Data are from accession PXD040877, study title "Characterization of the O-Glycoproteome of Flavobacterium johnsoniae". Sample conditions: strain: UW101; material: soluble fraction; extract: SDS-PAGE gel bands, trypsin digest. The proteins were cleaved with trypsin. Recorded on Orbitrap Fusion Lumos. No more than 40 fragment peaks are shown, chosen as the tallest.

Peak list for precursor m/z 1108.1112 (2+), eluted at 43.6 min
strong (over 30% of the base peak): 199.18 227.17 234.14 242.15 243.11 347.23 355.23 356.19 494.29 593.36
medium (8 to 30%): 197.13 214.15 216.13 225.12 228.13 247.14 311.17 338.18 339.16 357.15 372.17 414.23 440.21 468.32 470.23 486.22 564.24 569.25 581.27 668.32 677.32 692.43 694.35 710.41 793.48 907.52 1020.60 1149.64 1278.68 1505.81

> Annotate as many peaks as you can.
234.14 -> y2 | 347.23 -> y3 | 494.29 -> y4 | 593.36 -> y5 | 692.43 -> y6 | 793.48 -> y7 | 907.52 -> y8 | 1020.60 -> y9 | 1149.64 -> y10 | 1278.68 -> y11 | 1505.81 -> y13 | 227.17 -> b2 | 355.23 -> b3 | 468.32 -> b4 | 710.41 -> b6 | 216.13 -> y2-H2O | 199.18 -> a2 | 214.15 -> IQ-CO internal | 228.13 -> LN internal | 242.15 -> IQ internal | 243.11 -> NQ internal | 247.14 -> VF internal | 356.19 -> QLN internal | 357.15 -> NQN internal | 372.17 -> IEE internal | 414.23 -> NTVV internal | 470.23 -> LNQN internal | 486.22 -> NIEE internal

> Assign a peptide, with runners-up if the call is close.
LIQLNQNIEEINTVVFISK (firm, 99%)

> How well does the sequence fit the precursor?
We calculate m/z 1108.1203, so the error is -8.2 ppm.